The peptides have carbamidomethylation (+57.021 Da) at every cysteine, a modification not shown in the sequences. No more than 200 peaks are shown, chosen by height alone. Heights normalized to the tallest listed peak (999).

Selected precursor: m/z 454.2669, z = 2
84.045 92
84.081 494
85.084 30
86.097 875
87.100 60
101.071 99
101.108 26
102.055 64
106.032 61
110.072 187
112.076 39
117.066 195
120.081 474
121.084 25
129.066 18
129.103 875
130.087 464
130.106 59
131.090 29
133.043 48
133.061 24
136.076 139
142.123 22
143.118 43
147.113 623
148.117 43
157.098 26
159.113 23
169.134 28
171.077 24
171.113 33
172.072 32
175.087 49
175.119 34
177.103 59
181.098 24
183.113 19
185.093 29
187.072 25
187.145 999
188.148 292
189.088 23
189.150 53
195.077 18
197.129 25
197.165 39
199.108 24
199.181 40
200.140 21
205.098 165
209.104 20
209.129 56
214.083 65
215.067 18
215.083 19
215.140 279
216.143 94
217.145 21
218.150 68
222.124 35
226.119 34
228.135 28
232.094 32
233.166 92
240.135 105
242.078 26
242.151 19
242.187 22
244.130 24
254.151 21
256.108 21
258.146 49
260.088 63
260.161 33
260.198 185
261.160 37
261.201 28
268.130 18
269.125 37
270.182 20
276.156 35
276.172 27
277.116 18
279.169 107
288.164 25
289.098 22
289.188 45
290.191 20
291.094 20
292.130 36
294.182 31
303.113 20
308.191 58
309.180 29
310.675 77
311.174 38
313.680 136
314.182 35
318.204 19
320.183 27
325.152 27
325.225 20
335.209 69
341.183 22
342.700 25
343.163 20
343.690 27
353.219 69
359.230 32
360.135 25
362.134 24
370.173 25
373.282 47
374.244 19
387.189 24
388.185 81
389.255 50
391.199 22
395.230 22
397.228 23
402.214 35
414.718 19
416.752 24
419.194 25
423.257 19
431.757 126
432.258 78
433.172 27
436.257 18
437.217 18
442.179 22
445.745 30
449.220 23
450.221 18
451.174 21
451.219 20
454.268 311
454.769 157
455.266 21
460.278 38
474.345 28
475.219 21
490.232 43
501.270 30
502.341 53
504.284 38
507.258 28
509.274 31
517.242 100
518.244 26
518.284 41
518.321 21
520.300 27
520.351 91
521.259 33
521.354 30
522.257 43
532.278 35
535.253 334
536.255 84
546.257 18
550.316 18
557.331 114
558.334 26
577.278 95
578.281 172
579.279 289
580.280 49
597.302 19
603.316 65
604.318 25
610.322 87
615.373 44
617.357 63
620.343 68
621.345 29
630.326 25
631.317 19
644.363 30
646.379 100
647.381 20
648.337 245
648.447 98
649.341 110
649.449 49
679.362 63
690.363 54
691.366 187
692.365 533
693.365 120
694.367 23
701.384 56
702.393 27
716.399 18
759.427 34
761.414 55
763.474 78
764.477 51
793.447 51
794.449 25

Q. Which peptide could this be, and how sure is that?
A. KGN(deam)SLFLK
Confidence: near certain
Also possible: none

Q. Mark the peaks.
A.
* 147.113 = y1
* 260.198 = y2
* 520.351 = y4
* 388.185 = b4
* 501.270 = b5
* 648.337 = b6
* 129.103 = y1-H2O
* 130.087 = y1-NH3
* 242.187 = y2-H2O
* 389.255 = y3-H2O
* 502.341 = y4-H2O
* 370.173 = b4-H2O
* 630.326 = b6-H2O
* 631.317 = b6-NH3
* 101.108 = a1
* 620.343 = a6
* 454.268 = precursor++
* 242.078 = internal GN(deam)S-H2O
* 260.088 = internal GN(deam)S
* 374.244 = internal LFL
* 84.081 = K-NH3 immonium
* 86.097 = L/I immonium
* 120.081 = F immonium
* 85.084 = K-NH3 immonium isotope
* 87.100 = L/I immonium isotope
* 121.084 = F immonium isotope
* 130.106 = y1-H2O isotope
* 131.090 = y1-NH3 isotope
* 148.117 = y1 isotope
* 261.201 = y2 isotope
* 454.769 = precursor++ isotope
* 455.266 = precursor++ 2nd isotope
* 521.354 = y4 isotope
* 621.345 = a6 isotope
* 649.341 = b6 isotope

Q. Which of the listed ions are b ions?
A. b4, b5 and b6.

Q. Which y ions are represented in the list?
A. y1, y2 and y4.